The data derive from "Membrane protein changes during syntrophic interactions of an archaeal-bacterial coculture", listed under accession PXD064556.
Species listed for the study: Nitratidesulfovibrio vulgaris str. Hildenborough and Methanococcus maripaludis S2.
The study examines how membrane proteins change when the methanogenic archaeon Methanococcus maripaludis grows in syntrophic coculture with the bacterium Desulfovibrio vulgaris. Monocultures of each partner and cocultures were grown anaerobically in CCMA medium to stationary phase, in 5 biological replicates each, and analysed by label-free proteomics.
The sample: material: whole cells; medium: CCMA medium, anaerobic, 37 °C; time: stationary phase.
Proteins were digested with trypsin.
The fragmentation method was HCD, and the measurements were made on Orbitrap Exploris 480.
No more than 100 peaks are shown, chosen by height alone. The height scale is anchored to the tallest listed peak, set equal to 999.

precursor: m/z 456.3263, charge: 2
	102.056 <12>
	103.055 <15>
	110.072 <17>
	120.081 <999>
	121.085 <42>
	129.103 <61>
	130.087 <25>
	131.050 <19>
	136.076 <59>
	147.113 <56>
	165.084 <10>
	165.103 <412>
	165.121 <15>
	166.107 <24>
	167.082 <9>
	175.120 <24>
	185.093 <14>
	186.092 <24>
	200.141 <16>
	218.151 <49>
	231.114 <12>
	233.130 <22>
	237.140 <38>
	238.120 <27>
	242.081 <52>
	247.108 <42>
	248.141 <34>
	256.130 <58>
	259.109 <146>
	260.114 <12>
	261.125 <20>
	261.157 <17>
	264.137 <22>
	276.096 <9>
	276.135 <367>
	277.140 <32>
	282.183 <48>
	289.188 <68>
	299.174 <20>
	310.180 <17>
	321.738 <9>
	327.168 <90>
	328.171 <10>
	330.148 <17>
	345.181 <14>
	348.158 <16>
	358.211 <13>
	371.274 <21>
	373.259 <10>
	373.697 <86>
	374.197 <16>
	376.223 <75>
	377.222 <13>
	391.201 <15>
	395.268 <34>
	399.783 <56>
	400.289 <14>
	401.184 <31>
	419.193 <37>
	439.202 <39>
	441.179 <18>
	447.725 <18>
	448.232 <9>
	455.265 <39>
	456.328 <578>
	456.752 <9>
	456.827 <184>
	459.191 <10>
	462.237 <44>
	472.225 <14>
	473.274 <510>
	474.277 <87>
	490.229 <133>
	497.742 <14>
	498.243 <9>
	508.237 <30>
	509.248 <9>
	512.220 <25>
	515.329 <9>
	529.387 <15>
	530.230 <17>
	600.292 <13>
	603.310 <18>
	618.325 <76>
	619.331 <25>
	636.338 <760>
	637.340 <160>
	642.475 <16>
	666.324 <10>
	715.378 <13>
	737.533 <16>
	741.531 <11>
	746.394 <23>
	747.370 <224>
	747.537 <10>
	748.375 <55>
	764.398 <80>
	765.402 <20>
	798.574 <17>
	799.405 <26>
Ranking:
- LGVLRLLK	90%
PTMs: none
Calculated monoisotopic mass: 910.6328 Da
Mass error: +5.8 ppm
Cleavages seen: 5 of 7
Source protein: GatB/Yqey family protein (DVU_1791, Q72B47)
Residues: 23-30
Protein's organism: Nitratidesulfovibrio vulgaris
Order taken from the database: R5-L7
Identified fragments: 129.10 y1-H2O, 130.09 y1-NH3, 147.11 y1, 321.74 y5²⁺, 371.27 y6²⁺, 399.78 y7²⁺, 456.33 p²⁺, 456.83 p²⁺+i, 529.39 y4, 642.48 y5, 741.53 y6, 747.54 b7-H2O, 798.57 y7
Probably co-isolated: FQYPSAAK (2+, m/z 456.24): 218.15 y2, 276.14 b2, 289.19 y3, 376.22 y4, 439.20 b3, 473.27 y5, 636.34 y6, 764.40 y7